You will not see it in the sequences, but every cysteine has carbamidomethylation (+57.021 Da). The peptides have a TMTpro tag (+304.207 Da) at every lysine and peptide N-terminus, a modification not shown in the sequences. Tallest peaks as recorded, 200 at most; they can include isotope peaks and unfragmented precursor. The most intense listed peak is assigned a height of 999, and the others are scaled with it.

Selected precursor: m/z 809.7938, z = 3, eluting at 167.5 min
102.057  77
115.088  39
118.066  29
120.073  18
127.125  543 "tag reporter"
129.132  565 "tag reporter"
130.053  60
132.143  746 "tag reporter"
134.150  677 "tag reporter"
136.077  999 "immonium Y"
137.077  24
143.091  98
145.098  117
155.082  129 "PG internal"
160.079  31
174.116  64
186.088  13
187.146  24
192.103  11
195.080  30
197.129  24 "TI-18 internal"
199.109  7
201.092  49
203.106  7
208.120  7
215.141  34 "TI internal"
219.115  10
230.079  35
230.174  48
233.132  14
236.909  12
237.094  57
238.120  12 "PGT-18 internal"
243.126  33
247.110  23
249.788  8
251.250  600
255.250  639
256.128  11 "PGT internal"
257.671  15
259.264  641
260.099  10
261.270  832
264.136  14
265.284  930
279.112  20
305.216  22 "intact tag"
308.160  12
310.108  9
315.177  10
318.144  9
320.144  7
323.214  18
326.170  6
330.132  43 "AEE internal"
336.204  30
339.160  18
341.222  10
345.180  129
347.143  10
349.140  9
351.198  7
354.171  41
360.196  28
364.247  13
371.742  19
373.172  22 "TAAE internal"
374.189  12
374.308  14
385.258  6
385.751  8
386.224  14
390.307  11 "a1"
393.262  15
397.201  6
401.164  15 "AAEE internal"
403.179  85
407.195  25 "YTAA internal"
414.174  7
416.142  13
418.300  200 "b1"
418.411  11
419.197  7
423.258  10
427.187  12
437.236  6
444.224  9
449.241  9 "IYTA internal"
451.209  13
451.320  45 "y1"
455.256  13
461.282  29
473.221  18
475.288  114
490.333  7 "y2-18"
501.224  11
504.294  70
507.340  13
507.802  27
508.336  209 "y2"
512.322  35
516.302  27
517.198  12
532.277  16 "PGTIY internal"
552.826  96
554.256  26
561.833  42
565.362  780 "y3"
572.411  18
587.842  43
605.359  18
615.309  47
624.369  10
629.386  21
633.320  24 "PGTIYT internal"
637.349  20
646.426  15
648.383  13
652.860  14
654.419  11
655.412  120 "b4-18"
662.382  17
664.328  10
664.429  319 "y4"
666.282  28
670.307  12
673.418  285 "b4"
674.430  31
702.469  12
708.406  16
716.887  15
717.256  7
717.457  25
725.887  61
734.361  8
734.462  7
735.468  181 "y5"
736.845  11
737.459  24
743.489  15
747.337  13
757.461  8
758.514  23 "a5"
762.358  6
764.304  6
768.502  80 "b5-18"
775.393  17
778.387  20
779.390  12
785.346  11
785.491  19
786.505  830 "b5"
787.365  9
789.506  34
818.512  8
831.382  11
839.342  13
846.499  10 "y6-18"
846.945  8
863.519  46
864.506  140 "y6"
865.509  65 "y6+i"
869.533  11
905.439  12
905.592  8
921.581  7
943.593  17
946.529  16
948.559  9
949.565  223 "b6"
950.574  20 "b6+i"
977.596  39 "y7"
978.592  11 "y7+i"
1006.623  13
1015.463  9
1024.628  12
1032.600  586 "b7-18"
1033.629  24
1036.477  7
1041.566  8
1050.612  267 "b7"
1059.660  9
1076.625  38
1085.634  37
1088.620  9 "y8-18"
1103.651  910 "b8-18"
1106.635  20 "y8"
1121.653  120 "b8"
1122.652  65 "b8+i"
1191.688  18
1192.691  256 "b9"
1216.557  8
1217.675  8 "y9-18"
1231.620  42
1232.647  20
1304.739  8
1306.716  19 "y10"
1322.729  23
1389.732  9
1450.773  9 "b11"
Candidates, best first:
* LPGTIYTAAEEIEAVGGK (99%)
Modifications: only the fixed ones
Mass error: +1.7 ppm
Explained intensity: 58%
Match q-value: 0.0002
Observed mass: 2426.360 Da
Order not shown by the fragments: P2-T4

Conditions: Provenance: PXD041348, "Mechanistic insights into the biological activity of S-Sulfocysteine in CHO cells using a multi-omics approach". Origin (species): Cricetulus griseus. Recorded for this sample: run type: fraction series; strain: CHO-K1 GS; material: cells; extract: tryptic peptides, high pH reversed-phase fraction; fraction: fraction 2. Digestion enzyme: trypsin. Instrument for these spectra: timsTOF Pro.